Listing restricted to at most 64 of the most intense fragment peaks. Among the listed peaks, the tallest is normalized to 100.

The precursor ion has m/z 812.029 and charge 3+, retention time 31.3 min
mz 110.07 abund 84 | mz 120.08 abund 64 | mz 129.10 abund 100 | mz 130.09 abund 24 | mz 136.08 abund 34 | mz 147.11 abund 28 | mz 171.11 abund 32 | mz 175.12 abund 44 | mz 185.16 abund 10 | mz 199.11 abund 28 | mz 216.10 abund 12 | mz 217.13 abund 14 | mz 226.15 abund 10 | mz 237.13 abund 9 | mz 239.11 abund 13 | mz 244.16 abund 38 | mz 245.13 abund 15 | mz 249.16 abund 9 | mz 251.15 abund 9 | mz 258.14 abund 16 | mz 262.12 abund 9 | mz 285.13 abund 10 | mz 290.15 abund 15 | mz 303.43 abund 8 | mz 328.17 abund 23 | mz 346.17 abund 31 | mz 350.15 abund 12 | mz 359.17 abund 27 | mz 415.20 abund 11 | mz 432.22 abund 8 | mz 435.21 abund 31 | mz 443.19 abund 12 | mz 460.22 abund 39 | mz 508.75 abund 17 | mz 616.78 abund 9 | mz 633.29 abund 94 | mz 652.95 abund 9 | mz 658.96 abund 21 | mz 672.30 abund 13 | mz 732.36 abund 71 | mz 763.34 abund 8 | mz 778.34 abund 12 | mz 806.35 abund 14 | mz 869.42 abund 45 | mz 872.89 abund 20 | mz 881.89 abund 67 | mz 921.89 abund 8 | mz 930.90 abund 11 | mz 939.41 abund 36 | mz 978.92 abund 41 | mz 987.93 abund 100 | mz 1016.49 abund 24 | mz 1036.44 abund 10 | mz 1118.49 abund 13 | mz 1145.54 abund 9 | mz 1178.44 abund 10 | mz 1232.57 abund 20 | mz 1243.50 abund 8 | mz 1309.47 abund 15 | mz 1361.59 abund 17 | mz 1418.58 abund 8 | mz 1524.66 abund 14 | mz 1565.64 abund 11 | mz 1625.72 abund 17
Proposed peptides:
* TPFNPN[Deamidated]HTYESEFHVSQNER [0.98]
Molecular formula: C106H148N30O37 | Calculated mass: 2433.0622 Da
Fragment ions: Imm-H 110.07, Imm-F 120.08, Imm-Y 136.08, a2 171.11, y1 175.12, b2 199.11, int(SQ) 216.10, int(PF-CO) 217.13, int(HV) 237.13, int(HT) 239.11, int(PF) 245.13, int(FN) 262.12, int(FH) 285.13, b3-H2O 328.17, b3 346.17, int(PN[Deamidated]H) 350.15, int(PFN) 359.17, a4 432.22, y7^2 435.21, b4-NH3 443.19, b4 460.22, y8^2 508.75, y10^2 616.78, y5 633.29, b6 672.30, y6 732.36, y19^3 778.34, p-NH3^3 806.35, y7 869.42, y14-H2O^2 872.89, y14^2 881.89, y15-NH3^2 930.90, y15^2 939.41, y16-H2O^2 978.92, y16^2 987.93, y8 1016.49, y17-NH3^2 1036.44, y18^2 1118.49, y9 1145.54, y10 1232.57, y11 1361.59, b12 1418.58, y12 1524.66, b13 1565.64, y13 1625.72

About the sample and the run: Peptides were generated by digestion with trypsin. Mass spectrometer used: Q Exactive HF-X.